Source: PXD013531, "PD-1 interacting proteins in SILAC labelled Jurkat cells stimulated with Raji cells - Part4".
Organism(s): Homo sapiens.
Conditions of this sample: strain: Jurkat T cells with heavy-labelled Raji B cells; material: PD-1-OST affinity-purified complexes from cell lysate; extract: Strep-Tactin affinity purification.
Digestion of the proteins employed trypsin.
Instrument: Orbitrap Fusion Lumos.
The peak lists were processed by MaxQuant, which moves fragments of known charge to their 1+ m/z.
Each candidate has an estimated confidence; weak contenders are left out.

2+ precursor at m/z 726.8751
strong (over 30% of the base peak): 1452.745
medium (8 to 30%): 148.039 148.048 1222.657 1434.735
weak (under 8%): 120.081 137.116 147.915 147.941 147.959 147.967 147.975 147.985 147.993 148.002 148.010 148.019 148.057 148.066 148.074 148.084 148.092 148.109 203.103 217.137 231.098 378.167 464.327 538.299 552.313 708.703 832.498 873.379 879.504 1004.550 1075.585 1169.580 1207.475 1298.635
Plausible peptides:
1) TEFAGDK(+8.01)FK(+8.01)EEK(+8.01) | 99%
Mods: a heavy SILAC label on K7, a heavy SILAC label on K9 and a heavy SILAC label on K12
Calculated mass: 1451.7359 Da
Explained intensity: 63%
Cleavages seen: 6 of 11
Protein match: Mitochondrial import inner membrane translocase subunit TIM44 (TIMM44, O43615)
Position in protein: 211-222
Protein's organism: Homo sapiens
Fragment ions:
  1452.745 prec
  1222.657 y10
  231.098 b2
  1004.550 y8
  1075.585 y9
  137.116 y1-H2O
  203.103 a2
  378.167 b3
  1298.635 b11
  832.498 y6
  1169.580 b10
  120.081 imm(F)
  538.299 y9++